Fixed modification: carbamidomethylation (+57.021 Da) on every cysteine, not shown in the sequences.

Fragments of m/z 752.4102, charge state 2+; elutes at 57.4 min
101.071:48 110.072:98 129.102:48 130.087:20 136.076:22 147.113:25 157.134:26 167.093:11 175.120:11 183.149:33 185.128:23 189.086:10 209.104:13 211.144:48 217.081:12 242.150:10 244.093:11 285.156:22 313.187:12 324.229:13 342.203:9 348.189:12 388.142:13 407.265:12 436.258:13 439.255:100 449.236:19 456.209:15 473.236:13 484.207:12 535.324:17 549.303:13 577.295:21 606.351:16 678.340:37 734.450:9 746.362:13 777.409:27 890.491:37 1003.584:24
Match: SENGLILVTGATGSGK
Confidence: 90%
Mods: none | Error: +7.8 ppm | Bonds covered: 10 of 15 | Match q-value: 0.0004 | Precursor neutral mass: 1502.806 Da
Identified fragments:
147.113  y1 +K
348.189  y4 +GSG
449.236  y5 +T
577.295  y7 +GA
678.340  y8 +T
777.409  y9 +V
890.491  y10 +L
1003.584  y11 +I
217.081  b2 +SE
388.142  b4 +NG
129.102  y1-H2O
130.087  y1-NH3
484.207  b5-NH3
189.086  a2
285.156  int. NGL

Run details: Peptides were generated by digestion with trypsin. The peptide ions were fragmented by HCD; the mass spectrometer was Q Exactive HF.